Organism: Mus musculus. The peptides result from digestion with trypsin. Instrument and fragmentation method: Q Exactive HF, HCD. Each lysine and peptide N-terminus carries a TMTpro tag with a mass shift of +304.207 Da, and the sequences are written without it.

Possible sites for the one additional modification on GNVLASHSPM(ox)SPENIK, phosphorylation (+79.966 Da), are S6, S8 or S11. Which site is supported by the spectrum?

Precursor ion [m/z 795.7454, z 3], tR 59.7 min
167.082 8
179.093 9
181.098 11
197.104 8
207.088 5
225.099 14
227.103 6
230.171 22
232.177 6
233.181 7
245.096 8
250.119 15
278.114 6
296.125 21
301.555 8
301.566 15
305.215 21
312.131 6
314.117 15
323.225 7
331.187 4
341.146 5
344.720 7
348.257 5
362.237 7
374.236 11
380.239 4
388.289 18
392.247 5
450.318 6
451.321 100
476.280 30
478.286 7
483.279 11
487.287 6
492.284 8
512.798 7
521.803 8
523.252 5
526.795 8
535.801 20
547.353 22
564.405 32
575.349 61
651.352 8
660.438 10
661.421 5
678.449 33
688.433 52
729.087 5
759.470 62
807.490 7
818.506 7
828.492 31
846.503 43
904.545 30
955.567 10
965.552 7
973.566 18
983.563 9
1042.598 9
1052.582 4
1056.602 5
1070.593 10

GNVLASHSPM(ox)S(ph)PENIK, modified at S11. b8++ at 535.801 and b8 at 1070.593: consistent with S11, not with S8. Placement on S11 fits b8++ at 535.801, b6 at 846.503 and b8 at 1070.593; placement on S6 does not.

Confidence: 98%
What each peak is:
mz,ion
451.321,y1
759.470,b5
575.349,b3
688.433,b4
846.503,b6
678.449,y3
564.405,y2
828.492,b6-H2O
904.545,y5
476.280,b2
547.353,a3
305.215,cleaved tag
535.801,b8++
973.566,y6-H3PO4
225.099,int. SH
483.279,b7-H2O++
660.438,y3-H2O
1070.593,b8
955.567,a7
983.563,b7
1042.598,a8
526.795,b8-H2O++
245.096,int. PM(ox)
197.104,int. SH-CO
492.284,b7++
818.506,a6
362.237,b1
807.490,y4
965.552,b7-H2O
487.287,y6-H3PO4++
227.103,int. PE
312.131,int. SHS
207.088,int. SH-H2O
341.146,int. PEN
661.421,y3-NH3
1052.582,b8-H2O